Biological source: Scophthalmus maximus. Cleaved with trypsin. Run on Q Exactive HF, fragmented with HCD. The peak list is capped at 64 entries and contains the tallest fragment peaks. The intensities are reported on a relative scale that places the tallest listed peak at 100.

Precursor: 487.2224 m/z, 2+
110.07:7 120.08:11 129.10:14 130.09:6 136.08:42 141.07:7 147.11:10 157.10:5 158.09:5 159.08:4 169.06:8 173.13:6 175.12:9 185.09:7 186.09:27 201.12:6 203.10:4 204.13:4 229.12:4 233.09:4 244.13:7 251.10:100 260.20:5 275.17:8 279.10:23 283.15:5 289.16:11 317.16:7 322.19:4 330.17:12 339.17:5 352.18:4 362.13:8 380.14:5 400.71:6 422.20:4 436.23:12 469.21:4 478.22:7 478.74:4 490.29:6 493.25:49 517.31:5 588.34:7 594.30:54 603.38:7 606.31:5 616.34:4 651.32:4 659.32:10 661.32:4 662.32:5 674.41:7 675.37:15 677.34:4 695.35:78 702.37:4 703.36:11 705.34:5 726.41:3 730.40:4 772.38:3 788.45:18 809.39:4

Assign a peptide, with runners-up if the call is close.
1. DYTTGFGGR: 0.99

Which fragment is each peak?
120.08,immonium F
136.08,immonium Y
141.07,internal TG-H2O
158.09,y1-NH3
159.08,internal TG
185.09,internal TT-H2O
203.10,internal TT
251.10,a2
279.10,b2
289.16,y3
339.17,y7-H2O(2+)
362.13,b3-H2O
380.14,b3
436.23,y4
478.22,precursor-H2O(2+)
493.25,y5
594.30,y6
677.34,y7-H2O
695.35,y7

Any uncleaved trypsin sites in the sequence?
Zero.

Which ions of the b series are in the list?
b2 and b3.

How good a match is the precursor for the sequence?
Error +0.1 ppm vs. calculated m/z 487.2223.

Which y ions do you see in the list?
y3, y4, y5, y6 and y7.